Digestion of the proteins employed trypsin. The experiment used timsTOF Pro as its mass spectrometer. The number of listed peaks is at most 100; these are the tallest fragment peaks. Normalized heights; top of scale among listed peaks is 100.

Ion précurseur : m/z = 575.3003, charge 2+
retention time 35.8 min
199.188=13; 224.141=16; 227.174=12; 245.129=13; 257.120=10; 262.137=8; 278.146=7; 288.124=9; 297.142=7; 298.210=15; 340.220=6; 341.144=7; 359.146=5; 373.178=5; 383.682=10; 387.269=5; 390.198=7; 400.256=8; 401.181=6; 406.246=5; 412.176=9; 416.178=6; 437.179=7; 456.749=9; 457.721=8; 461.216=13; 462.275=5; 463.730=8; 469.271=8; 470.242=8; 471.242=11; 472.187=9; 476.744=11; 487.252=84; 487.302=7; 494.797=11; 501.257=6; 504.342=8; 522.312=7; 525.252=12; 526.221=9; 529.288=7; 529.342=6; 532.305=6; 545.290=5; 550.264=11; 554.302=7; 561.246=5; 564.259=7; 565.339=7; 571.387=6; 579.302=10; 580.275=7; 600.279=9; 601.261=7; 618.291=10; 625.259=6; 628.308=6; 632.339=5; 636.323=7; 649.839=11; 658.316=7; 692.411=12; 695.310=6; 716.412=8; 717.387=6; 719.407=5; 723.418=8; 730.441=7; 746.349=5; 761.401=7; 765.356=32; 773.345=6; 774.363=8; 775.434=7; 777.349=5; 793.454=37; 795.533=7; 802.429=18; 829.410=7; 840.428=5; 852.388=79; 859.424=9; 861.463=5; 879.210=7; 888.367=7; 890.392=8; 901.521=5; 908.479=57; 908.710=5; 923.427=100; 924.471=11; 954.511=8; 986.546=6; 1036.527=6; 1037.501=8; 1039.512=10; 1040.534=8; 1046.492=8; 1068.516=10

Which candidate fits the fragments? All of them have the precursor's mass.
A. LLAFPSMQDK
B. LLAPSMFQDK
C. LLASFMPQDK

C, sequence LLASFMPQDK. Tally of matched b and y ions: 7 for A, 7 for B and 11 for C.

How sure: near certain, 99%
Annotated peaks: {"y8": 923.427, "y4": 487.252, "y7": 852.388, "y6": 765.356, "b3": 298.210, "b2": 227.174, "y5": 618.291, "internal MPQD": 472.187, "y5-H2O": 600.279, "y2": 262.137, "y3": 390.198, "y5-NH3": 601.261, "internal PQD": 341.144, "b5": 532.305, "y9": 1036.527, "y3-NH3": 373.178}